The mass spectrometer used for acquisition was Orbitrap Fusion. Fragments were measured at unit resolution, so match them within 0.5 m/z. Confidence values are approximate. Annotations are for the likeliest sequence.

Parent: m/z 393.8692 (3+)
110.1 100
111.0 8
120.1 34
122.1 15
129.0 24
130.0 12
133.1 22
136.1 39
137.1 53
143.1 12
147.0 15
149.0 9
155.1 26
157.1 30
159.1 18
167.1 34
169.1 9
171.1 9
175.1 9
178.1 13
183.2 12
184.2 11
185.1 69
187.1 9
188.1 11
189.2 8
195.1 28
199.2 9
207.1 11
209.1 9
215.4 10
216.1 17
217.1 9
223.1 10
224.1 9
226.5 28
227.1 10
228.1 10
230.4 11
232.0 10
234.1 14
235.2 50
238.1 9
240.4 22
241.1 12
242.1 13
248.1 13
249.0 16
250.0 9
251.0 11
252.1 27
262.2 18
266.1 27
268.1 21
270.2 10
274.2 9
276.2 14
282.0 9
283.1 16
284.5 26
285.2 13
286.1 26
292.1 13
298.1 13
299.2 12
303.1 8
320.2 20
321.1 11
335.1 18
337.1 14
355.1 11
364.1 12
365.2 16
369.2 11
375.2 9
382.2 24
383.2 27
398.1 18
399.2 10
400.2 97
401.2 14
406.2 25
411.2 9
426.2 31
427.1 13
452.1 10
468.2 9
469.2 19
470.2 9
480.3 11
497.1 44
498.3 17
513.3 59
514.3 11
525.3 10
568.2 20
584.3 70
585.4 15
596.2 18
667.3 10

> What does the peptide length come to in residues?
It contains 11 residues.

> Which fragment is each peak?
* 185.1 = y1+
* 286.1 = y2+
* 400.2 = y3+
* 513.3 = y4+
* 584.3 = y5+
* 129.0 = b2+
* 266.1 = b3+
* 426.2 = b4+
* 497.1 = b5+
* 596.2 = b6+
* 667.3 = b7+
* 167.1 = y1-H2O+
* 238.1 = a3+
* 110.1 = imm(H)
* 401.2 = y3+ iso1
* 514.3 = y4+ iso1
* 585.4 = y5+ iso1

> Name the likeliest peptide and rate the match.
AGHC(+57.02)AVAINTR(+10.01) (99%)

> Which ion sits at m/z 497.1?
For m/z 497.1, the assignment is b5+: the first 5 residues (AGHCA), charge 1+.

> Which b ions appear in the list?
b2, b3, b4, b5, b6 and b7.

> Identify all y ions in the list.
y1, y2, y3, y4 and y5.

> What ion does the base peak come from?
Ion: imm(H). m/z: 110.1. Corresponds to the immonium ion of histidine.